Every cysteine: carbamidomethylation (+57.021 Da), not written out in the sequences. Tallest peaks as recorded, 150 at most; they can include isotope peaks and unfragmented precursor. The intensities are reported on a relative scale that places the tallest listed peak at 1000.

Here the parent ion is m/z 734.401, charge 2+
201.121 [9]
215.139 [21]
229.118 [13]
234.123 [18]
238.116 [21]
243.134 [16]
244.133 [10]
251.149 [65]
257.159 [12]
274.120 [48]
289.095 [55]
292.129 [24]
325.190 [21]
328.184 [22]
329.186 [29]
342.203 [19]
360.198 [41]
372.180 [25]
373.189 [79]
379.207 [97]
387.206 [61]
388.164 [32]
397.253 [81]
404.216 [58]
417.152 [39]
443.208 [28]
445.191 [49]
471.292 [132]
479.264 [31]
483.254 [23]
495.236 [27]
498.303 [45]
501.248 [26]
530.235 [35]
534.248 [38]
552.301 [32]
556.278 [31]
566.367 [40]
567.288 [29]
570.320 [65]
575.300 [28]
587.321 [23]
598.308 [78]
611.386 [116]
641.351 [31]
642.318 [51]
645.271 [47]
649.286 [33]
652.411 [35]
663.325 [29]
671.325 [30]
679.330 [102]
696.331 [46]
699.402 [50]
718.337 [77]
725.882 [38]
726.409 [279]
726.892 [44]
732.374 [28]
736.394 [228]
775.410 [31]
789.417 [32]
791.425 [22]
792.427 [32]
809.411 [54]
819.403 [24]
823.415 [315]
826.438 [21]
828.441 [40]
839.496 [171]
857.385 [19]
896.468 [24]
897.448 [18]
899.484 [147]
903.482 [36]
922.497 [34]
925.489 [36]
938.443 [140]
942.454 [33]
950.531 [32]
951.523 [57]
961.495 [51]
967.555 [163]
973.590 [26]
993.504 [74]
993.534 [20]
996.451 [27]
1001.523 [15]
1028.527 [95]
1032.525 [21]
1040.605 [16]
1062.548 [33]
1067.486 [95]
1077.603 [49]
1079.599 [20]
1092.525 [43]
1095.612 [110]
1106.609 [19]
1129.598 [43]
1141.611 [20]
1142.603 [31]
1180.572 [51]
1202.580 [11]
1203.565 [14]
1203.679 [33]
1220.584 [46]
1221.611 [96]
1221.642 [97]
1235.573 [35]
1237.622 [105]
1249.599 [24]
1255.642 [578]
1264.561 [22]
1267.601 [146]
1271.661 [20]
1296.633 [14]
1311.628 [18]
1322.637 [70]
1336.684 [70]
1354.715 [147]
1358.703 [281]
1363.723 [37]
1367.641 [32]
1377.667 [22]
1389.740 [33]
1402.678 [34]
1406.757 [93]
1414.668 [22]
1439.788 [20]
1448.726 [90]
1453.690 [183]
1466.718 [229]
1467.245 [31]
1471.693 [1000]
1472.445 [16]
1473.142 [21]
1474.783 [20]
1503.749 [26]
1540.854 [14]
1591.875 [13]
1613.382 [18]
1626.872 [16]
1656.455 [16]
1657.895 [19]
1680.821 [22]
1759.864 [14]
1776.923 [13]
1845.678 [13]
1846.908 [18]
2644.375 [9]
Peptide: IVCQQLDLTHLK [near certain, 99%]
PTMs: only the fixed ones
Molecular formula: C64H110N18O19S
Calculated monoisotopic mass: 1466.7915 Da
Protein match: ATP-binding cassette sub-family E member 1 (Abce1, P61222)
Protein positions: 199-210
Cleavage: one end was not made by the enzyme
Peaks accounted for:
397.253 → y3+
498.303 → y4+
611.386 → y5+
726.409 → y6+
839.496 → y7+
967.555 → y8+
1095.612 → y9+
1255.642 → y10+
1354.715 → y11+
373.189 → b3+
501.248 → b4+
950.531 → y8-NH3+
1077.603 → y9-H2O+
1237.622 → y10-H2O+
725.882 → parent-NH3++
342.203 → LDL internal
388.164 → VCQ internal
417.152 → CQQ internal
530.235 → CQQL internal

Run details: The sample was taken from Mus musculus. The sample: treatment: proximity-dependent biotinylation of Lima1 interactors; extract: anti-biotin antibody enrichment of biotinylated peptides. Digestion enzyme: trypsin. The mass spectrometer used for acquisition was timsTOF Pro. Fragment peaks have been charge-reduced to 1+ wherever their charge could be determined.